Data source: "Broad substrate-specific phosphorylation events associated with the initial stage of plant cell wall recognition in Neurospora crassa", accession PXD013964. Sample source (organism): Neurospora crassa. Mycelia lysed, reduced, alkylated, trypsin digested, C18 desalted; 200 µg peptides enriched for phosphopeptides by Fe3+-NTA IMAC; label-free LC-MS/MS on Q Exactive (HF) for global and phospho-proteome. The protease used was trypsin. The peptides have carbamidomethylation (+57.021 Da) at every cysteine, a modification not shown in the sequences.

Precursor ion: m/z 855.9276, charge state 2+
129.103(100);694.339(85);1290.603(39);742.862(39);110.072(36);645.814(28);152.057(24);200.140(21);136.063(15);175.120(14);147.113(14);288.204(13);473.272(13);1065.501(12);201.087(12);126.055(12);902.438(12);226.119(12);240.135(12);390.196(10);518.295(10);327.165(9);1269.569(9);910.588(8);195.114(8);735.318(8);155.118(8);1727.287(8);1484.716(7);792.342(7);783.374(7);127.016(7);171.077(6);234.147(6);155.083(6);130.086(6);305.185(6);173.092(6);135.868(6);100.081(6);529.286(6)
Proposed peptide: KLAESYQNMQKNEK
Confidence: 90%
Modifications: none
Molecular formula: C72H119N21O25S
Share of listed intensity explained: 25%
Bond coverage: 5 of 13
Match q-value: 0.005
Protein match: Nascent polypeptide-associated complex subunit beta (npc-2, Q7SDU4)
Protein positions: 118-131
Species: Neurospora crassa
Stretches of unproven order: K1-E4, S5-M9, N12-E13
Annotation:
129.103(100) [y_1-H2O];694.339(85) [unassigned];1290.603(39) [unassigned];742.862(39) [unassigned];110.072(36) [unassigned];645.814(28) [unassigned];152.057(24) [unassigned];200.140(21) [unassigned];136.063(15) [unassigned];175.120(14) [unassigned];147.113(14) [y_1];288.204(13) [unassigned];473.272(13) [unassigned];1065.501(12) [b_9];201.087(12) [unassigned];126.055(12) [unassigned];902.438(12) [unassigned];226.119(12) [unassigned];240.135(12) [unassigned];390.196(10) [y_3];518.295(10) [y_4];327.165(9) [unassigned];1269.569(9) [y_10];910.588(8) [unassigned];195.114(8) [unassigned];735.318(8) [unassigned];155.118(8) [unassigned];1727.287(8) [unassigned];1484.716(7) [unassigned];792.342(7) [unassigned];783.374(7) [y_13-NH3++];127.016(7) [unassigned];171.077(6) [unassigned];234.147(6) [unassigned];155.083(6) [unassigned];130.086(6) [y_1-NH3];305.185(6) [unassigned];173.092(6) [unassigned];135.868(6) [unassigned];100.081(6) [unassigned];529.286(6) [unassigned]